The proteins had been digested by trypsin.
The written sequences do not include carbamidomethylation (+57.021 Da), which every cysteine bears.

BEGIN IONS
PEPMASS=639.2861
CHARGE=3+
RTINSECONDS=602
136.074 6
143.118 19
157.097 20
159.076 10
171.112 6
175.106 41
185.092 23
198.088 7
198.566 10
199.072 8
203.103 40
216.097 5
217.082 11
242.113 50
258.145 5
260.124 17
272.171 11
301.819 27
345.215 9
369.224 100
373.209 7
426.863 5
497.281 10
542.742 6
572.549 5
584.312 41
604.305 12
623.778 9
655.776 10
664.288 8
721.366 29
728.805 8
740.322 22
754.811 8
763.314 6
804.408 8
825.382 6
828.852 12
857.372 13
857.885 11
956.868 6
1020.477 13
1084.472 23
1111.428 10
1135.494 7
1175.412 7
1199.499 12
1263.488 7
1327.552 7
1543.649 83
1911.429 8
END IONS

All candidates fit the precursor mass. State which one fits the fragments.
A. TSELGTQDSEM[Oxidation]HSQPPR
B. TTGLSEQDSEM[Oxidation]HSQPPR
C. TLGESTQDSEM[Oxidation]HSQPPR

Final answer: B, TTGLSEQDSEM[Oxidation]HSQPPR. Matched fragment ions of the b and y series: 10 for A, 17 for B and 10 for C.

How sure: 99%
Assignments:
- 143.118: int. GL-CO
- 159.076: int. TG
- 171.112: int. GL
- 175.106: a2
- 185.092: b2-H2O
- 198.088: int. SQ-H2O
- 199.072: int. SE-H2O
- 203.103: b2
- 216.097: int. SQ
- 217.082: int. SE
- 242.113: b3-H2O
- 258.145: int. GLS
- 260.124: b3
- 272.171: y2
- 369.224: y3
- 373.209: b4
- 497.281: y4
- 542.742: y9(2+)
- 584.312: y5
- 655.776: y11-NH3(2+)
- 664.288: y11(2+)
- 721.366: y6
- 728.805: y12(2+)
- 763.314: y13-H2O(2+)
- 804.408: y7-CH4SO
- 828.852: y14(2+)
- 857.372: y15(2+)
- 1020.477: y9-CH4SO
- 1084.472: y9
- 1199.499: y10
- 1327.552: y11
- 1543.649: y13